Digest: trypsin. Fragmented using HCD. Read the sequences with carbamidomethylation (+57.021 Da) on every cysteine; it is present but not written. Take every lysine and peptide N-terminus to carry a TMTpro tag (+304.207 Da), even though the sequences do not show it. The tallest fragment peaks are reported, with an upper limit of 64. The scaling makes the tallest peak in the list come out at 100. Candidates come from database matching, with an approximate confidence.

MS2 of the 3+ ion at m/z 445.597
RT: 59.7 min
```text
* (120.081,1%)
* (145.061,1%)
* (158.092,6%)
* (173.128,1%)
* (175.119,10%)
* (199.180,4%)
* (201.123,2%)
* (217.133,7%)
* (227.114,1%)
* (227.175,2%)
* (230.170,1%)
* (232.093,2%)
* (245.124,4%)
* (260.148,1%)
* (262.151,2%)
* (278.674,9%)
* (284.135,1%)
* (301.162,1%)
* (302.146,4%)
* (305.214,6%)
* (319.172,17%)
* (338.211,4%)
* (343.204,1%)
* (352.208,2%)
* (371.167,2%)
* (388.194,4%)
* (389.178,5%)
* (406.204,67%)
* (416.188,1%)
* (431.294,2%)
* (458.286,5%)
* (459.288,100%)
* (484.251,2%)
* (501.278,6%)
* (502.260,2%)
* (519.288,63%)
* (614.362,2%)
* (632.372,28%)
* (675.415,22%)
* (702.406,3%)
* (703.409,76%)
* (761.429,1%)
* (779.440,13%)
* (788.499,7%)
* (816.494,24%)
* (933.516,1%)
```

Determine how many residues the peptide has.
10 residues long.

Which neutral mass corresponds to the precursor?
Evaluating 3 × (m/z − 1.00728) gives 1333.769 Da.

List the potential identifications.
PGPFLLSGSR
Certainty: very strong

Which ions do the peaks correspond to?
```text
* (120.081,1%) Imm-F
* (145.061,1%) int(SG)
* (158.092,6%) y1-NH3
* (173.128,1%) int(LS-CO)
* (175.119,10%) y1
* (199.180,4%) int(LL-CO)
* (201.123,2%) int(LS)
* (217.133,7%) ?
* (227.114,1%) ?
* (227.175,2%) int(LL)
* (230.170,1%) ?
* (232.093,2%) int(SGS)
* (245.124,4%) y2-NH3
* (260.148,1%) y5^2
* (262.151,2%) y2
* (278.674,9%) ?
* (284.135,1%) ?
* (301.162,1%) y3-H2O
* (302.146,4%) y3-NH3
* (305.214,6%) intact tag
* (319.172,17%) y3
* (338.211,4%) ?
* (343.204,1%) ?
* (352.208,2%) ?
* (371.167,2%) ?
* (388.194,4%) y4-H2O
* (389.178,5%) y4-NH3
* (406.204,67%) y4
* (416.188,1%) ?
* (431.294,2%) a2
* (458.286,5%) ?
* (459.288,100%) b2
* (484.251,2%) ?
* (501.278,6%) y5-H2O
* (502.260,2%) y5-NH3
* (519.288,63%) y5
* (614.362,2%) y6-H2O
* (632.372,28%) y6
* (675.415,22%) a4
* (702.406,3%) ?
* (703.409,76%) b4
* (761.429,1%) y7-H2O
* (779.440,13%) y7
* (788.499,7%) a5
* (816.494,24%) b5
* (933.516,1%) y9
```